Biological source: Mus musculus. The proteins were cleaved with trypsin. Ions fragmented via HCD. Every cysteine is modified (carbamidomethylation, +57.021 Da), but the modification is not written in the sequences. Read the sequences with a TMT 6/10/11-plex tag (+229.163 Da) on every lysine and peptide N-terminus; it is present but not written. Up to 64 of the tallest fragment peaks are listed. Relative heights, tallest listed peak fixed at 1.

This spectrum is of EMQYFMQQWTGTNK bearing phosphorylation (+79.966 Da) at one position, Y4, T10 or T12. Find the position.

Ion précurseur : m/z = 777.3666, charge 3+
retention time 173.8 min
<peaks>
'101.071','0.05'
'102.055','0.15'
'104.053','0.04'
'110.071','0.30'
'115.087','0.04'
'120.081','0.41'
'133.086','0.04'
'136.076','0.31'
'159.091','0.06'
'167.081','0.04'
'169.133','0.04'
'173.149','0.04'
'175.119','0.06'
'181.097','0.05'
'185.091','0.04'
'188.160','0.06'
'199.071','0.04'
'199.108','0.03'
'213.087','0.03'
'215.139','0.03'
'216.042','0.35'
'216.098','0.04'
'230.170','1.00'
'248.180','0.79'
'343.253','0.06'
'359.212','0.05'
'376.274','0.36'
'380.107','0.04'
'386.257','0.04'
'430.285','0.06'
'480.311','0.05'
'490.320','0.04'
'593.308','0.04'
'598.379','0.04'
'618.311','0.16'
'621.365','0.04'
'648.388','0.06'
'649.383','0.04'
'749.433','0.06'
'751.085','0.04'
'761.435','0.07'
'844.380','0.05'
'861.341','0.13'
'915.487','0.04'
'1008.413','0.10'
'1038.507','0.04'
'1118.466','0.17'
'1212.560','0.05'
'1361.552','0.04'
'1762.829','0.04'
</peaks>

Site = Y4; peptide = EMQY[Phospho]FMQQWTGTNK. y5 at 749.433, b4 at 861.341 and b5 at 1008.413 can be explained by Y4 but not by T10. The evidence from y5 at 749.433, b4 at 861.341 and b5 at 1008.413 fits Y4 and not T12.

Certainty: near certain, 99%
Labelled peaks:
101.071: immonium Q
102.055: immonium E
104.053: immonium M
120.081: immonium F
136.076: immonium Y
159.091: immonium W
216.042: immonium Y(ph)
230.170: intact tag
359.212: b1
376.274: y1
490.320: y2
618.311: b3
648.388: y4
749.433: y5
861.341: b4
1008.413: b5